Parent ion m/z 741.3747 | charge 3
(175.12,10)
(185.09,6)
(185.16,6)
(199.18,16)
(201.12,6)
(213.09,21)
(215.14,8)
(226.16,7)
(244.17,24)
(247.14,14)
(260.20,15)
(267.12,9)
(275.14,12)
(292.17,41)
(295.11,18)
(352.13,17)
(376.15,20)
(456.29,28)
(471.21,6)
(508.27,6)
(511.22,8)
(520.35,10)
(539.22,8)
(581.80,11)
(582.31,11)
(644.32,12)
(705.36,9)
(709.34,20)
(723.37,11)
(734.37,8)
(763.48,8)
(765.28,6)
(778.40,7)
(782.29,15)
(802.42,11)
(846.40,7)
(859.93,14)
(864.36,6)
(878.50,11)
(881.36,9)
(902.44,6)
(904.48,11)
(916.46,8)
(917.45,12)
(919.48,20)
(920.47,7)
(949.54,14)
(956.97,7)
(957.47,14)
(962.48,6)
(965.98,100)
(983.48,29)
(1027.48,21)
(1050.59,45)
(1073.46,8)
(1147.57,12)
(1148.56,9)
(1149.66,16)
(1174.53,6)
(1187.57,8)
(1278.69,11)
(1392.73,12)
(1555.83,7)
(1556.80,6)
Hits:
1) YKPDYYNEVTADKDFLLK (confident, 99%)
Modifications: none; Backbone bonds with an ion: 12 of 17; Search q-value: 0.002; Protein: Uncharacterized protein (100118565, A0A7M6UW47); Position in protein: 21-38; Measured neutral mass: 2221.102 Da; Specificity: one end was not made by the enzyme; Order not fixed by the main ion series: Y1-K2, D12-D14, F15-L16, L17-K18
What each peak is: 185.09 is internal-PD-CO | 201.12 is internal-VT | 213.09 is internal-PD | 226.16 is internal-KP | 260.20 is y_2+ | 275.14 is b_2-NH3+ | 292.17 is b_2+ | 376.15 is internal-PDY | 520.35 is y_4+ | 539.22 is internal-PDYY | 644.32 is y_16+++ | 778.40 is y_13++ | 859.93 is y_14++ | 878.50 is y_7+ | 917.45 is y_15++ | 949.54 is y_8+ | 956.97 is y_16-H2O++ | 957.47 is y_16-NH3++ | 965.98 is y_16++ | 1050.59 is y_9+ | 1073.46 is b_8+ | 1149.66 is y_10+ | 1278.69 is y_11+ | 1392.73 is y_12+

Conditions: This sample is of Nasonia vitripennis origin. Digested with trypsin. Instrument: Q Exactive HF.